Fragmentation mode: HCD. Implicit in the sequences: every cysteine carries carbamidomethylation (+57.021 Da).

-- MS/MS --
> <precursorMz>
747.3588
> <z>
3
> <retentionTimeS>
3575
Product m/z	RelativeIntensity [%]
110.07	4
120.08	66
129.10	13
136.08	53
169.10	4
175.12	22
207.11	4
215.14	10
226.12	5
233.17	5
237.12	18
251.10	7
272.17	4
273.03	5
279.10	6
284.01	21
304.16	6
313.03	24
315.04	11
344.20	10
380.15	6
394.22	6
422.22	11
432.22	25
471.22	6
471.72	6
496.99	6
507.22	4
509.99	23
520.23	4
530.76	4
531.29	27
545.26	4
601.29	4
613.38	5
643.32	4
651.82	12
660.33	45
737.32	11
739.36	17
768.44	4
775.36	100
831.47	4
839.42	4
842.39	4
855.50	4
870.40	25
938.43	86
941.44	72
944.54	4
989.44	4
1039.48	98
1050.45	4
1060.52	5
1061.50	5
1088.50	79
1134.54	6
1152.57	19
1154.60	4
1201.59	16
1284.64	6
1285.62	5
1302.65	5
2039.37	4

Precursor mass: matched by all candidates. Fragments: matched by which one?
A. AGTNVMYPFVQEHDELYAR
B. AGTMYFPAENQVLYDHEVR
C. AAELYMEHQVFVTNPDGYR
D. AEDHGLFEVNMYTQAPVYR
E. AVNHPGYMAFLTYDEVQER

Choice E (AVNHPGYMAFLTYDEVQER).

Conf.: secure
Ion assignments: 110.07 is immonium H | 120.08 is immonium F | 136.08 is immonium Y | 175.12 is y1+ | 215.14 is int(LT) | 251.10 is int(YD-CO) | 279.10 is int(YD) | 304.16 is y2+ | 380.15 is int(TYD) | 394.22 is a4+ | 422.22 is b4+ | 432.22 is y3+ | 471.22 is b9++ | 531.29 is y4+ | 601.29 is b11++ | 651.82 is b12++ | 660.33 is y5+ | 739.36 is b7+ | 775.36 is y6+ | 870.40 is b8+ | 938.43 is y7+ | 941.44 is b9+ | 1039.48 is y8+ | 1088.50 is b10+ | 1134.54 is y9-H2O+ | 1152.57 is y9+ | 1201.59 is b11+ | 1284.64 is b12-H2O+ | 1285.62 is b12-NH3+ | 1302.65 is b12+